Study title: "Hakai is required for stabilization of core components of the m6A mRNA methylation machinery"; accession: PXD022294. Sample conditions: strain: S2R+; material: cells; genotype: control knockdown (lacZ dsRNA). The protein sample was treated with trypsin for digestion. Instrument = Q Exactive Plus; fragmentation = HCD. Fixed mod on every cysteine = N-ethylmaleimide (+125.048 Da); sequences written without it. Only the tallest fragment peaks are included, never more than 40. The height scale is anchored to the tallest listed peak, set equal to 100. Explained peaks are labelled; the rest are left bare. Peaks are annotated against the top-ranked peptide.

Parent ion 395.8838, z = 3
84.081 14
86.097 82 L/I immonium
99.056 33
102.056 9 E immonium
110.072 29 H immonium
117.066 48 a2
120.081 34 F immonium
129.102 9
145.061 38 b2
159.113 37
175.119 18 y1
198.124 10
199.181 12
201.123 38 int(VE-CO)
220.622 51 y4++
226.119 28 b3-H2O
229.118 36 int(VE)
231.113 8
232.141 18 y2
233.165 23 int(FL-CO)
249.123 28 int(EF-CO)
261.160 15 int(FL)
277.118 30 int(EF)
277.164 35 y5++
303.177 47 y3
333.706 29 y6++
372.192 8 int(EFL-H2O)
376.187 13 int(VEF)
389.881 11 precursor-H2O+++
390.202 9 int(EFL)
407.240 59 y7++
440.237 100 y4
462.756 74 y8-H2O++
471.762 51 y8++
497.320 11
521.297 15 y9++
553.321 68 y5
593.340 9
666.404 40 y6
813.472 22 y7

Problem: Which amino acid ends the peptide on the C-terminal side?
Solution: Arginine, written R.

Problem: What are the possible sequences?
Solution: GSVEFLLHAGR
Conf.: confident
Other candidates: none close